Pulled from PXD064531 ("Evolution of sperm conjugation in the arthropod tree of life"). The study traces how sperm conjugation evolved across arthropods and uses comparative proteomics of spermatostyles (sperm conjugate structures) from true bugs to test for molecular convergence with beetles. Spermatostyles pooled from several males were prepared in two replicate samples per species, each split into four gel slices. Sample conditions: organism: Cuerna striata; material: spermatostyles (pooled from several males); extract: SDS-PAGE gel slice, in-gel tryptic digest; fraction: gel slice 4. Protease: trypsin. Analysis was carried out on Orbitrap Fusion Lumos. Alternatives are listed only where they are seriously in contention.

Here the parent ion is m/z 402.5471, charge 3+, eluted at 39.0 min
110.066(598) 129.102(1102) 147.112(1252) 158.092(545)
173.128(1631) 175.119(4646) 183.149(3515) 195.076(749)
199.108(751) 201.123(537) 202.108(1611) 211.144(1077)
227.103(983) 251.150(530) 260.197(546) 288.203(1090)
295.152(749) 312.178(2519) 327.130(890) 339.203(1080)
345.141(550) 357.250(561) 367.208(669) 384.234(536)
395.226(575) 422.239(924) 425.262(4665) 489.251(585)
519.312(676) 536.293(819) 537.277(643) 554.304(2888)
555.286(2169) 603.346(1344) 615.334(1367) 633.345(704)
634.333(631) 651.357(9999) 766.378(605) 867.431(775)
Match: PIQTDPELHR
Probability correct: 0.99
Elemental formula: C52H84N16O17 | Precursor error: -0.5 ppm | Matched intensity: 69% | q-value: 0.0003 | Measured neutral mass: 1204.619 Da | Order not shown by the fragments: P1-I2
Fragment assignments:
651.357	y5
425.262	y3
175.119	y1
183.149	a2
554.304	y4
312.178	y2
339.203	b3
211.144	b2
227.103	int PE
422.239	b4-H2O
327.130	int QTD-H2O
536.293	y4-H2O
867.431	y7
199.108	int PE-CO
295.152	y2-NH3
633.345	y5-H2O
634.333	y5-NH3
766.378	y6
345.141	int QTD
158.092	y1-NH3
251.150	int LH